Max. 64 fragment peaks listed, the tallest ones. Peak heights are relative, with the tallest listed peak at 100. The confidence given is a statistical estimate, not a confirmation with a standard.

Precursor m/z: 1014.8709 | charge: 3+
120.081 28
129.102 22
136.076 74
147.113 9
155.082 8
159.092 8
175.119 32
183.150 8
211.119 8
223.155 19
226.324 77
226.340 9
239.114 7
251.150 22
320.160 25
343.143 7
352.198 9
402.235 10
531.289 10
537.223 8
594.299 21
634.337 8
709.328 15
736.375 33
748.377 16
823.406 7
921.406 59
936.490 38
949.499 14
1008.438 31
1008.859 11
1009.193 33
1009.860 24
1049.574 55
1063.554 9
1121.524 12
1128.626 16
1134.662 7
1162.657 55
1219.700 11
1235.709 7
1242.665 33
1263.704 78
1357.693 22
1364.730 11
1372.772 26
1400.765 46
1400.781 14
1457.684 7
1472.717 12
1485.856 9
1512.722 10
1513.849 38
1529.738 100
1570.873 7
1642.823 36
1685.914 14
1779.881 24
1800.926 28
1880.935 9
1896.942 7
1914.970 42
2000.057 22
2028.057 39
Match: HLDRVDSILLTHIGDDNLPGINSMLQR
Match confidence: highly likely
Competing matches: -
Formula: C130H216N40O42S
Theoretical neutral mass: 3041.5717 Da
Precursor mass error: +6.3 ppm
Protein: Microtubule-associated protein 1B (Map1b, P15205)
Organism: Rattus norvegicus
Neutral mass: 3041.591 Da
Stretches of unproven order: H1-L2, D3-D6, P19-I21, S23-Q26
Assignments: 155.082: int. PG, 175.119: y1, 211.119: int. TH-CO, 223.155: a2, 239.114: int. TH, 251.150: b2, 352.198: int. LTH, 634.337: y5, 736.375: b6, 748.377: y6, 823.406: b7, 936.490: b8, 1008.859: parent-H2O+++, 1009.193: parent-NH3+++, 1049.574: b9, 1128.626: y10, 1134.662: a10, 1162.657: b10, 1235.709: a11, 1242.665: y11, 1263.704: b11, 1357.693: y12, 1372.772: a12, 1400.765: b12, 1472.717: y13, 1485.856: a13, 1512.722: y14-NH3, 1513.849: b13, 1529.738: y14, 1570.873: b14, 1642.823: y15, 1779.881: y16, 1800.926: b16, 1880.935: y17, 1896.942: b17-H2O, 1914.970: b17, 2000.057: a18, 2028.057: b18

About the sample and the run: Source species: Rattus norvegicus. Experimental condition: strain: Brown Norway; material: visual cortex; treatment: orchiectomy. Peptides were generated by digestion with trypsin. Spectra from Orbitrap Exploris 480.